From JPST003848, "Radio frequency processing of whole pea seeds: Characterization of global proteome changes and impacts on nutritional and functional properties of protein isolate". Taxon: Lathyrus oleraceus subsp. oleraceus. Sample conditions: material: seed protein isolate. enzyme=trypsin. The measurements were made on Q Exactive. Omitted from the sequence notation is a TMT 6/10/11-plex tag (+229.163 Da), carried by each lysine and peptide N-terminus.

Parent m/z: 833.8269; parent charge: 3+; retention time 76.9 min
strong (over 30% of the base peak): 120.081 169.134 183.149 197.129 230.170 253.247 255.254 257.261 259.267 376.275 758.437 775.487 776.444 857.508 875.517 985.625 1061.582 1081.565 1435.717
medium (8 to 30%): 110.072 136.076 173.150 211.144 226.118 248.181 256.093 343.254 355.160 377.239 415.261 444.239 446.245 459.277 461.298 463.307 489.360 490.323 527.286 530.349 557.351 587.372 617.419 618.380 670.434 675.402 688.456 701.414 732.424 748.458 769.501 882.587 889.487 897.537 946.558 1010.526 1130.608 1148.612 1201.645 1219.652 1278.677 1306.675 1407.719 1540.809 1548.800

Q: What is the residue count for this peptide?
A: 20 residues long.

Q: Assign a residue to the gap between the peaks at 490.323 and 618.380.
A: A gap of 128.057 fits glutamine (Q), residue mass 128.059.

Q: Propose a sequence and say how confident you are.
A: FIQGTVADSAPVVPISAQLK
Probability correct: 99%

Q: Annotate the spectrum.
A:
immonium F: 120.081
whole tag: 230.170
y1+: 376.275
b1+: 377.239
y2+: 489.360
b2+: 490.323
y3+: 617.419
b3+: 618.380
b4+: 675.402
y4+: 688.456
a5+: 748.458
b5-H2O+: 758.437
y5+: 775.487
b5+: 776.444
b6-H2O+: 857.508
b6+: 875.517
b7+: 946.558
y7+: 985.625
b8+: 1061.582
b9-H2O+: 1130.608
b9+: 1148.612
b10-H2O+: 1201.645
b10+: 1219.652

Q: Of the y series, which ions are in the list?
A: y1, y2, y3, y4, y5 and y7.

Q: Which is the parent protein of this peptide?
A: protein-synthesizing GTPase (KIW84_010180, A0A9D4YLI5, Pisum sativum), residues 306 to 325.

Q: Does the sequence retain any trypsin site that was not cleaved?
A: None were missed.